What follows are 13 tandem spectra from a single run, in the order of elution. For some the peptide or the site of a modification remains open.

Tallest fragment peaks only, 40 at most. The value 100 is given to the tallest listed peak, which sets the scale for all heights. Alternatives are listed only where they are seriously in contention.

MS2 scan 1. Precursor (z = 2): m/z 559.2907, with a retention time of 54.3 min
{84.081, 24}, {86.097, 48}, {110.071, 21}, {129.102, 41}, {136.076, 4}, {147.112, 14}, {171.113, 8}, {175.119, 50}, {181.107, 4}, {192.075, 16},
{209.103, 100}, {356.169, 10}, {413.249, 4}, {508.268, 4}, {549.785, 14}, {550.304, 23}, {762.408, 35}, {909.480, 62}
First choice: AHFSQITSAR
Estimated confidence: moderate
Not ruled out: AHFSQLTSAR [very weak]
Leucine and isoleucine cannot be told apart here.
Explained peaks (first sequence): {"L/I immonium": 86.10, "H immonium": 110.07, "y1": 175.12, "a2": 181.11, "b2": 209.10, "b3": 356.17, "y7": 762.41, "y8": 909.48}

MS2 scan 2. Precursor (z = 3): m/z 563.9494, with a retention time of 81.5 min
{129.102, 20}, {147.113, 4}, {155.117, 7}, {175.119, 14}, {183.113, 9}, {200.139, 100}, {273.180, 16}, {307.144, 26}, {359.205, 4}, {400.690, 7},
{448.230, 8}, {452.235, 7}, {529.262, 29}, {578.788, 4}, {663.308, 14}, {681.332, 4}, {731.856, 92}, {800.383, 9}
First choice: NITYRELHEQVC(cam)K
Estimated confidence: very strong
Not ruled out: -
Error: -2.4 ppm
Intensity explained: 77%
Cleavages seen: 7 of 12
Species: Pseudomonas putida
Residues whose order the peaks leave open: N1-I2, Y4-L7, Q10-V11
Explained peaks: {"y1-H2O": 129.10, "y1": 147.11, "a2": 200.14, "y2": 307.14, "y6(2+)": 400.69, "y7-H2O(2+)": 448.23, "b9(2+)": 578.79, "y5": 663.31, "y10(2+)": 681.33, "y11(2+)": 731.86, "y6": 800.38}

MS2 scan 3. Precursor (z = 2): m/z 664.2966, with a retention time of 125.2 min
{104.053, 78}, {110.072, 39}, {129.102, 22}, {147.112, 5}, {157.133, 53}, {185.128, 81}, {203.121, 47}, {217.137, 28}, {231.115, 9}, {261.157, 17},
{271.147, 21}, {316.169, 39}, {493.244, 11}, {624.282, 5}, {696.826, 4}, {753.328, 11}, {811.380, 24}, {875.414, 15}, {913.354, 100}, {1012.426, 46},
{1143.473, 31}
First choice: LAMVC(cam)EMTMNK
Estimated confidence: very strong
Not ruled out: -
Error: -1.3 ppm
Intensity explained: 81%
Cleavages seen: 8 of 10
Species: Pseudomonas putida
Residues whose order the peaks leave open: L1-A2, T8-M9
Explained peaks: {"M immonium": 104.05, "y1-H2O": 129.10, "y1": 147.11, "a2": 157.13, "b2": 185.13, "int(MV-CO)": 203.12, "int(MV)": 231.12, "y2": 261.16, "b3": 316.17, "y4": 493.24, "y5": 624.28, "y6": 753.33, "y7": 913.35, "y8": 1012.43, "y9": 1143.47}

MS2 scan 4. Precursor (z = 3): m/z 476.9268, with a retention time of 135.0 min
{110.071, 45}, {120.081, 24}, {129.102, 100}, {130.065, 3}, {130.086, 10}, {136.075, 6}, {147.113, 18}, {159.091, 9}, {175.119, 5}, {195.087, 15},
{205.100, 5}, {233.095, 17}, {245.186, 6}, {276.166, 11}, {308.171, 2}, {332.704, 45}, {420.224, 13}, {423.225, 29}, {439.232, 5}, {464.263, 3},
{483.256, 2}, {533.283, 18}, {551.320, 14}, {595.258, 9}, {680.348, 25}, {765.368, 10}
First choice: LGHGVWDLKFEK
Estimated confidence: very strong
Not ruled out: -
Error: +1.7 ppm
Intensity explained: 79%
Cleavages seen: 8 of 11
Species: Pseudomonas putida
Residues whose order the peaks leave open: G4-V5, W6-D7, F10-E11
Explained peaks: {"H immonium": 110.07, "F immonium": 120.08, "y1-H2O": 129.10, "y1-NH3": 130.09, "y1": 147.11, "W immonium": 159.09, "int(GH)": 195.09, "y4(2+)": 276.17, "b3": 308.17, "y5(2+)": 332.70, "y10(3+)": 420.22, "y3": 423.23, "y11(3+)": 439.23, "b5": 464.26, "y7(2+)": 483.26, "y4": 551.32, "b7": 765.37}

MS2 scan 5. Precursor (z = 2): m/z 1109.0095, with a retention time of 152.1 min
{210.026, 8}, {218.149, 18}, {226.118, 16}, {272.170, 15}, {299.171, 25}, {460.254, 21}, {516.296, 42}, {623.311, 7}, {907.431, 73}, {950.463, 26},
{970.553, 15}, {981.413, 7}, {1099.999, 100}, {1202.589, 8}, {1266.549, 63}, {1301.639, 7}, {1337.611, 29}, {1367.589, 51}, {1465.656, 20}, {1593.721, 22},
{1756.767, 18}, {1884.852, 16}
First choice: GVMDGSYRDWVAQQYGANKA isolated at M+1
Estimated confidence: strong
Not ruled out: -
Intensity explained: 73%
Cleavages seen: 9 of 19
Residues whose order the peaks leave open: G1-D4, G5-D9, W10-V11, G16-A17, K19-A20
Explained peaks: {"y2": 218.15, "int(VAQ)": 299.17, "y5": 460.25, "y6": 623.31, "y16(2+)": 907.43, "y9": 950.46, "b9": 981.41, "p-NH3(2+)": 1100.00, "b11": 1266.55, "b12": 1337.61, "b13": 1465.66, "b14": 1593.72, "b15": 1756.77, "b17": 1884.85}

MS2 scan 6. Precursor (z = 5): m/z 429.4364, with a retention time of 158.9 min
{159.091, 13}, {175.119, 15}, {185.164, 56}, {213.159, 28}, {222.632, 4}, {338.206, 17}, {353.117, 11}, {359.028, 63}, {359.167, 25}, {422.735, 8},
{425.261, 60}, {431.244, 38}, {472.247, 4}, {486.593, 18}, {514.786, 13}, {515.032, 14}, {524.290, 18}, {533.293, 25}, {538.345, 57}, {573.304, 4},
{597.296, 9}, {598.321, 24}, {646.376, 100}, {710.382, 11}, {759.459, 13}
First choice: SDRLTLLRPDDWHIHLR
Estimated confidence: very strong
Not ruled out: -
Error: +0.4 ppm
Intensity explained: 43%
Cleavages seen: 9 of 16
Species: Pseudomonas putida
Residues whose order the peaks leave open: S1-R3, L7-D11, H15-L16
Explained peaks: {"W immonium": 159.09, "y1": 175.12, "y5(2+)": 338.21, "b3": 359.17, "y6-NH3(2+)": 422.74, "y3": 425.26, "y6(2+)": 431.24, "b4": 472.25, "y11(3+)": 486.59, "y12(3+)": 524.29, "y4": 538.35, "b5": 573.30}

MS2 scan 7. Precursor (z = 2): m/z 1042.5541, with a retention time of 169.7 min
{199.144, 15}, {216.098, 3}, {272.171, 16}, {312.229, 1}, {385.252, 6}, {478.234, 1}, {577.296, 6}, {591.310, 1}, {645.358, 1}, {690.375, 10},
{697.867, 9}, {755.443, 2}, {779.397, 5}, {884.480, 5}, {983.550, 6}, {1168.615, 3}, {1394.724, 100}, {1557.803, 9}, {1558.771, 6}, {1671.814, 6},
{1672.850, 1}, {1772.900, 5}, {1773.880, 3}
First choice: VVITNYPEGQVEQLELPR
Estimated confidence: very strong
Not ruled out: -
Error: -0.6 ppm
Intensity explained: 90%
Cleavages seen: 11 of 17
Species: Pseudomonas putida
Residues whose order the peaks leave open: P7-E8, G9-Q10, Q13-E15, P17-R18
Explained peaks: {"b2": 199.14, "int(TN)": 216.10, "y2": 272.17, "b3": 312.23, "y3": 385.25, "b6": 690.38, "y12(2+)": 697.87, "y6": 755.44, "y13(2+)": 779.40, "y7": 884.48, "y8": 983.55, "y10": 1168.62, "y12": 1394.72, "y13": 1557.80, "y14": 1671.81, "y15": 1772.90}

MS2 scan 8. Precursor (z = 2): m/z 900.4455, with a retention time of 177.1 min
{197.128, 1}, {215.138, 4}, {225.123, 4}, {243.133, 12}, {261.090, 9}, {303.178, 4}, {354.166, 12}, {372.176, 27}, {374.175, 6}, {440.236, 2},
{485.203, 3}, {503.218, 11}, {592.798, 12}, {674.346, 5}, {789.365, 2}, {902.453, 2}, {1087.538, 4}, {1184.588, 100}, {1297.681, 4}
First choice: ELEMLPGQIDELEQR
Estimated confidence: very strong
Not ruled out: -
Error: -0.4 ppm
Intensity explained: 98%
Cleavages seen: 8 of 14
Species: Pseudomonas putida
Residues whose order the peaks leave open: E1-L2, G7-Q8, I9-D10, E11-E13, Q14-R15
Explained peaks: {"a2": 215.14, "b2-H2O": 225.12, "b2": 243.13, "int(EM)": 261.09, "y2": 303.18, "b3-H2O": 354.17, "b3": 372.18, "int(LEM)": 374.18, "b4-H2O": 485.20, "b4": 503.22, "y10(2+)": 592.80, "y5": 674.35, "y7": 902.45, "y9": 1087.54, "y10": 1184.59, "y11": 1297.68}

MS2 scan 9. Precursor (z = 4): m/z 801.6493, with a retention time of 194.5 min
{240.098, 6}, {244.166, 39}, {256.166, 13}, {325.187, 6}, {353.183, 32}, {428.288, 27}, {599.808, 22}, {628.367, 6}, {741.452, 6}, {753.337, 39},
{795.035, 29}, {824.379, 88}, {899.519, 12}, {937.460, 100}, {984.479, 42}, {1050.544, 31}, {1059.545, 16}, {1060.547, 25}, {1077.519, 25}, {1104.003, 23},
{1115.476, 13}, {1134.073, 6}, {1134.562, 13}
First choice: (pyro)-QQIITADHDQHKEQIAQWLLANETFDK
Estimated confidence: strong
Not ruled out: -
Error: -0.1 ppm
Intensity explained: 60%
Cleavages seen: 7 of 26
Species: Pseudomonas putida
Residues whose order the peaks leave open: Q1-Q2, I4-Q17, N22-K27
Explained peaks: {"b2": 240.10, "a3": 325.19, "b3": 353.18, "y6": 753.34, "y7": 824.38, "y8": 937.46, "b17(2+)": 984.48, "y9": 1050.54, "b18(2+)": 1077.52}

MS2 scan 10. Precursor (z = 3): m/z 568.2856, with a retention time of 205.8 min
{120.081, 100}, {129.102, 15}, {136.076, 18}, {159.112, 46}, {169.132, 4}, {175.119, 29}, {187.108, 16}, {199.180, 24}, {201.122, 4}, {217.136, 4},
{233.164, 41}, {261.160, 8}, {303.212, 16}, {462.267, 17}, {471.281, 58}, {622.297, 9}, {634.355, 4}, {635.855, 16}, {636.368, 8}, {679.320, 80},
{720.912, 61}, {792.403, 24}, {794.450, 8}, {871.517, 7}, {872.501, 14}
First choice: SVAFYTELLGC(cam)TVSR
Estimated confidence: strong
Not ruled out: -
Error: -2.7 ppm
Intensity explained: 54%
Cleavages seen: 6 of 14
Species: Pseudomonas putida
Residues whose order the peaks leave open: S1-V2, A3-L8, T12-S14
Explained peaks: {"F immonium": 120.08, "Y immonium": 136.08, "a2": 159.11, "y1": 175.12, "b2": 187.11, "int(TV)": 201.12, "y4": 462.27, "y5": 622.30, "y6": 679.32, "y7": 792.40}

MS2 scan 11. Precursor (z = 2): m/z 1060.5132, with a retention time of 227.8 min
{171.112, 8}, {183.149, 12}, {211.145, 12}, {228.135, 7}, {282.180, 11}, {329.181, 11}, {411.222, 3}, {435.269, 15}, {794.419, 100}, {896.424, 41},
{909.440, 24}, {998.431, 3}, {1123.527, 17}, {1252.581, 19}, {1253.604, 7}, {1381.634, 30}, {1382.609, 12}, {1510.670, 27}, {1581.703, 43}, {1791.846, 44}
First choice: VAGTPLAEEEDVDPFDFIR
Estimated confidence: very strong
Not ruled out: -
Error: +0.4 ppm
Intensity explained: 95%
Cleavages seen: 11 of 18
Species: Pseudomonas putida
Residues whose order the peaks leave open: V1-A2, P5-L6, D11-V12, P14-D16, F17-R19
Explained peaks: {"b2": 171.11, "int(PL-CO)": 183.15, "int(PL)": 211.15, "b3": 228.14, "int(PLA)": 282.18, "b4": 329.18, "int(PLAE)": 411.22, "y3": 435.27, "y6": 794.42, "y15(2+)": 896.42, "y7": 909.44, "y9": 1123.53, "y10": 1252.58, "y11": 1381.63, "y12": 1510.67, "y13": 1581.70, "y15": 1791.85}

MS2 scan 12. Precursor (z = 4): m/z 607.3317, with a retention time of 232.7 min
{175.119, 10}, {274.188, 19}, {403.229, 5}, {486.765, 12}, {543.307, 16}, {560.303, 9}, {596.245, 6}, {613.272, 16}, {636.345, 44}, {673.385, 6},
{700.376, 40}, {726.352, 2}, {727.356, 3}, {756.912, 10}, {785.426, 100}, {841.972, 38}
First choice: IC(cam)NAATIIGLQWLALNRDEVR
Estimated confidence: very strong
Not ruled out: -
Error: +3.2 ppm
Intensity explained: 93%
Cleavages seen: 10 of 20
Species: Pseudomonas putida
Residues whose order the peaks leave open: I1-I7, A14-D18
Explained peaks: {"y1": 175.12, "y2": 274.19, "y3": 403.23, "y8(2+)": 486.77, "y9(2+)": 543.31, "b6-H2O": 613.27, "y10(2+)": 636.35, "y11(2+)": 700.38, "b7-H2O": 726.35, "y12(2+)": 756.91, "y13(2+)": 785.43, "y14(2+)": 841.97}

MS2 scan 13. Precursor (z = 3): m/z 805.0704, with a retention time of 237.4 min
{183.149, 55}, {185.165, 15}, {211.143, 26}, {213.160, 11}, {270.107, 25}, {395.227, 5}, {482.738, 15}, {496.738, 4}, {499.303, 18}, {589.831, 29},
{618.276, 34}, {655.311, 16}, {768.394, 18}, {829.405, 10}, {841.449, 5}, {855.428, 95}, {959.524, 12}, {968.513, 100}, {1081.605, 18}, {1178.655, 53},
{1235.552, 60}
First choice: MFKHVDAYAGDPILSLMETFK
Estimated confidence: strong
Not ruled out: -
Error: +1.5 ppm
Intensity explained: 88%
Cleavages seen: 9 of 20
Species: Pseudomonas putida
Residues whose order the peaks leave open: M1-A7, A9-D11, M17-E18, T19-K21
Explained peaks: {"int(PI-CO)": 183.15, "int(PI)": 211.14, "int(GDP)": 270.11, "y3": 395.23, "b8(2+)": 496.74, "y10(2+)": 589.83, "b11(2+)": 618.28, "y5": 655.31, "y6": 768.39, "b7": 829.41, "y7": 855.43, "y8": 968.51, "y9": 1081.61, "y10": 1178.66, "b11": 1235.55}

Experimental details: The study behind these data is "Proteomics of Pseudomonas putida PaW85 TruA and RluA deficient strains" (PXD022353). The sample analysed here came from Pseudomonas putida KT2440. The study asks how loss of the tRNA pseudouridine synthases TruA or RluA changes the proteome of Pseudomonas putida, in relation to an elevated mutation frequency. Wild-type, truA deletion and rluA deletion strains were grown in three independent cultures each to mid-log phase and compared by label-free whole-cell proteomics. Conditions of this sample: strain: PaW85 (KT2440 isogenic); material: whole cells; genotype: truA deletion; medium: M9 glucose + casamino acids; time: mid-log phase. The digest was prepared with trypsin. Instrument = LTQ Orbitrap XL.